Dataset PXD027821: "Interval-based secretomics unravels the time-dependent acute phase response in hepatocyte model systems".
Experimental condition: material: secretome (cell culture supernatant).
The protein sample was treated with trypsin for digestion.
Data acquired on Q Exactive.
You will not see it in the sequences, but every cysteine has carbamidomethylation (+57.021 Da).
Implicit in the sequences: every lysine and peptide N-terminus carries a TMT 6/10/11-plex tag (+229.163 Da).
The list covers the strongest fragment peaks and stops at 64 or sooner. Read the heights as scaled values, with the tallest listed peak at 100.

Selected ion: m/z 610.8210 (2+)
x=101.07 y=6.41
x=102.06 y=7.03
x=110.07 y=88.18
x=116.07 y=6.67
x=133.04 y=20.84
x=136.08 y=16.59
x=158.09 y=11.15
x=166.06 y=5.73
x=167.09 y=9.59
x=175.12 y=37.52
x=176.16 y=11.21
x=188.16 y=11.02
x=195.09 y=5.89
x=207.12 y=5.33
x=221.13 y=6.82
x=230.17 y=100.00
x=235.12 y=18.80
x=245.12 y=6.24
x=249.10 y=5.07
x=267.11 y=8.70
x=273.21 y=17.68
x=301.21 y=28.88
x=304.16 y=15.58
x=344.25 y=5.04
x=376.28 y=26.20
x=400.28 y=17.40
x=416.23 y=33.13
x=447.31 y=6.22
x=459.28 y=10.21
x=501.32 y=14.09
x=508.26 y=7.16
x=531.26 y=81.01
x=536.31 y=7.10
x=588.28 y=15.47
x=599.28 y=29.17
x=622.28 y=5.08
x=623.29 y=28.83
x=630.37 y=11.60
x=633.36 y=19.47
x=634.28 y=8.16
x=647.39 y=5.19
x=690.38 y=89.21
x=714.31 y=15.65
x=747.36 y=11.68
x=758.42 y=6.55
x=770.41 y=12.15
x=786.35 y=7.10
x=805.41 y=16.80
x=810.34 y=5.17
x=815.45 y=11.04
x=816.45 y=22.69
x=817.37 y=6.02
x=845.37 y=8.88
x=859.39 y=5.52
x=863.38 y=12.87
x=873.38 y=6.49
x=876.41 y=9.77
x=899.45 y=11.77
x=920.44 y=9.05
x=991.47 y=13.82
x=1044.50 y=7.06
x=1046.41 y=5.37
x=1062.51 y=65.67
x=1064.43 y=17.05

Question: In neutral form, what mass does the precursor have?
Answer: 1219.627 Da = 2 × (m/z − 1.00728).

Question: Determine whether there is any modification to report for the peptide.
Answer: Negative.

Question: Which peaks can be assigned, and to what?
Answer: 376.28 (y1) | 536.31 (y2) | 633.36 (y3) | 690.38 (y4) | 805.41 (y5) | 920.44 (y6) | 301.21 (b1) | 416.23 (b2) | 531.26 (b3) | 588.28 (b4) | 845.37 (b6) | 273.21 (a1) | 817.37 (a6) | 133.04 (Imm-C(cam)) | 230.17 (whole tag)

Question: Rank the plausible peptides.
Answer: ADDGPCK, 99%

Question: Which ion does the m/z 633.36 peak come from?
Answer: The peak at m/z 633.36 comes from y3, that is, the last 3 residues (PCK), charge 1+.

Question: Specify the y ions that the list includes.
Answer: y1, y2, y3, y4, y5 and y6.